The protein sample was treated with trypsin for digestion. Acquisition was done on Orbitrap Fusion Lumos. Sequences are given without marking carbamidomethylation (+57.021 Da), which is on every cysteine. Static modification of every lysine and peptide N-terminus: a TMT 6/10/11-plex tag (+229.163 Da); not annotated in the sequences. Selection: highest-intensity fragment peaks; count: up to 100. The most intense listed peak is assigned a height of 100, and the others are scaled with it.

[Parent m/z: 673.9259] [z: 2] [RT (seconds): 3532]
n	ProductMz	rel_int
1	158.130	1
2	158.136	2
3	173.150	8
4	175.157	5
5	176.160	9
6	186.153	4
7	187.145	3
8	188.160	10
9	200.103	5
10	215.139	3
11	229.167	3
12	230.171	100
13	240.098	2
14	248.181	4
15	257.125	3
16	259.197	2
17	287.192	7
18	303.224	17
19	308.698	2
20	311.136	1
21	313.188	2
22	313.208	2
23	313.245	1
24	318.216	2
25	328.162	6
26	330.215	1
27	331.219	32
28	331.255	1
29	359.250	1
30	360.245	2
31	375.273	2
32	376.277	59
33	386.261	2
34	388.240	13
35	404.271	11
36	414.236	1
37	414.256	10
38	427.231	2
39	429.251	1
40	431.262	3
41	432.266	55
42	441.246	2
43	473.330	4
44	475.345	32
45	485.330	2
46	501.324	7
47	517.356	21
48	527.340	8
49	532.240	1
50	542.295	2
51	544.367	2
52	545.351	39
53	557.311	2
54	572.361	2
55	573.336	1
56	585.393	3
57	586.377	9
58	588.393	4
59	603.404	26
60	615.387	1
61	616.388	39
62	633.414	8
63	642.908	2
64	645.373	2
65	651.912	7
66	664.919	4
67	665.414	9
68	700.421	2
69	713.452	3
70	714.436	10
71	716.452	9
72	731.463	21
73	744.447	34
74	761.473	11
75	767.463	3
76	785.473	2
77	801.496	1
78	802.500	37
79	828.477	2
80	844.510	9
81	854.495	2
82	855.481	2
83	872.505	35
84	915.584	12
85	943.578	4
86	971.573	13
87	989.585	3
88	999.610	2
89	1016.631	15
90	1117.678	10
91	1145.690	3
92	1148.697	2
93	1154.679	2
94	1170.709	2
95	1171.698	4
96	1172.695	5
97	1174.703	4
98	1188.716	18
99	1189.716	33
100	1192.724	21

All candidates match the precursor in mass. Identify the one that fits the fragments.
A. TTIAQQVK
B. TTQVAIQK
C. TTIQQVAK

TTIAQQVK, listed as A. Matched b and y ions by option: 14 for A, 6 for B and 8 for C.

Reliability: high
Fragment matches:
  376.277 y1 +K
  475.345 y2 +V
  603.404 y3 +Q
  731.463 y4 +Q
  802.500 y5 +A
  915.584 y6 +I
  1016.631 y7 +T
  331.219 b1 +T
  432.266 b2 +T
  545.351 b3 +I
  616.388 b4 +A
  744.447 b5 +Q
  872.505 b6 +Q
  971.573 b7 +V
  359.250 y1-NH3
  585.393 y3-H2O
  586.377 y3-NH3
  713.452 y4-H2O
  714.436 y4-NH3
  785.473 y5-NH3
  999.610 y7-NH3
  414.256 b2-H2O
  527.340 b3-H2O
  854.495 b6-H2O
  855.481 b6-NH3
  303.224 a1
  404.271 a2
  517.356 a3
  588.393 a4
  716.452 a5
  844.510 a6
  943.578 a7
  664.919 parent-H2O++
  665.414 parent-NH3++
  187.145 internal TI-CO
  200.103 internal AQ
  215.139 internal TI
  257.125 internal QQ
  313.188 internal IAQ
  328.162 internal AQQ
  414.236 internal TIAQ
  427.231 internal AQQV
  441.246 internal IAQQ
  230.171 intact tag